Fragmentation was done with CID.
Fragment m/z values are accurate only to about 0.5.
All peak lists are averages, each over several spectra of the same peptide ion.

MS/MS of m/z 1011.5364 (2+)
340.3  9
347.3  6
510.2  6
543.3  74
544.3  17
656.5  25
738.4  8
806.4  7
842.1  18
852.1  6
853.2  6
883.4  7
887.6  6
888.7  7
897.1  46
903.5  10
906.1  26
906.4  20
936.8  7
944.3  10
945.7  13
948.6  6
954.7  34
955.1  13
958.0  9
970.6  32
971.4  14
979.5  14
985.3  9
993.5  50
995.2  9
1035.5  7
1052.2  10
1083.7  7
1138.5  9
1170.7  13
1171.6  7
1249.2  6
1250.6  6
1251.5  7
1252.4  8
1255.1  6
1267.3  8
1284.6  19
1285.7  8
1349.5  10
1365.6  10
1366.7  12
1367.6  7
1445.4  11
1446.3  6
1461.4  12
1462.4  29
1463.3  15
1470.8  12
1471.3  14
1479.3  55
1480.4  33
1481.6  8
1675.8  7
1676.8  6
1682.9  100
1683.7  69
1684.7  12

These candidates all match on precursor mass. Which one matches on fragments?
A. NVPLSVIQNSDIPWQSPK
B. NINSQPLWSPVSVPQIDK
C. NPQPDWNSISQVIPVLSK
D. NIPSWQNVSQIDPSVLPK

Candidate C. Matched b and y ions per candidate: 4 for A, 1 for B, 21 for C and 6 for D.

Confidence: very strong
Assignments:
1682.9	y15
543.3	y5
897.1	y16-H2O²⁺
954.7	y17²⁺
970.6	y9
906.1	y16²⁺
656.5	y6
1284.6	y12
842.1	y15²⁺
544.3	y5 iso1
971.4	y9 iso1
1170.7	y11
945.7	y17-H2O²⁺
1470.8	y13
1366.7	b12
340.3	b3
1285.7	y12 iso1
1171.6	y11 iso1
1035.5	b9-NH3
1367.6	b12 iso1
1675.8	b15
1083.7	y10
1250.6	b11-NH3
347.3	y3
1676.8	b15 iso1